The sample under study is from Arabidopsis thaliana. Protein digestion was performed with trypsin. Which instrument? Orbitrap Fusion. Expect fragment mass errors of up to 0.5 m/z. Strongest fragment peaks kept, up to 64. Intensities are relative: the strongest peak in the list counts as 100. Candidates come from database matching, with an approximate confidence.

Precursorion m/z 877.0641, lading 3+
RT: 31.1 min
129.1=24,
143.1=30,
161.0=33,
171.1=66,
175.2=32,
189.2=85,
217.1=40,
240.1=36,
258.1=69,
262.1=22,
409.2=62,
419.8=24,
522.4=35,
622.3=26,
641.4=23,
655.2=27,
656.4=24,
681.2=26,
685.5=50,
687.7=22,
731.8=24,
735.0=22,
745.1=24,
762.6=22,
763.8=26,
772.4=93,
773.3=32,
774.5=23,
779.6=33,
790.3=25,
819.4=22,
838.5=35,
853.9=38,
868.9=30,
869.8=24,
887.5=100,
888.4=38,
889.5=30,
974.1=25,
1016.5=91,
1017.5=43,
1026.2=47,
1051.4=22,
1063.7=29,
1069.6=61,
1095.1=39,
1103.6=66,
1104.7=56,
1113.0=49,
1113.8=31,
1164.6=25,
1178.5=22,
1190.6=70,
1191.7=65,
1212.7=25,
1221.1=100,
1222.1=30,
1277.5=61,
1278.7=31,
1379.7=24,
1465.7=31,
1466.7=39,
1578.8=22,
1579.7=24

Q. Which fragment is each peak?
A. {"y1": 175.2, "y2": 262.1, "y3": 409.2, "y4": 522.4, "y5": 685.5, "y6": 772.4, "y7": 887.5, "y8": 1016.5, "y9": 1103.6, "y10": 1190.6, "y11": 1277.5, "y13": 1465.7, "y14": 1578.8, "y14^2": 790.3, "y15^2": 853.9, "y18^2": 1026.2, "y19^2": 1069.6, "y20^2": 1113.0, "y22^2": 1221.1, "b2": 189.2, "b10": 1051.4, "b11": 1164.6, "b15^2": 763.8, "b2-H2O": 171.1, "y6 13C": 773.3, "y7 13C": 888.4, "y8 13C": 1017.5, "y9 13C": 1104.7, "y10 13C": 1191.7, "y11 13C": 1278.7, "y14 13C": 1579.7}

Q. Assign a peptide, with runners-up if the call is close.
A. STSESSSQEKLSTSSSEDSYLFSR
How sure: very strong

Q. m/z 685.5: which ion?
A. It is y5 at m/z 685.5: the last 5 residues (YLFSR), charge 1+.

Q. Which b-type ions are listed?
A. b2, b10, b11 and b15.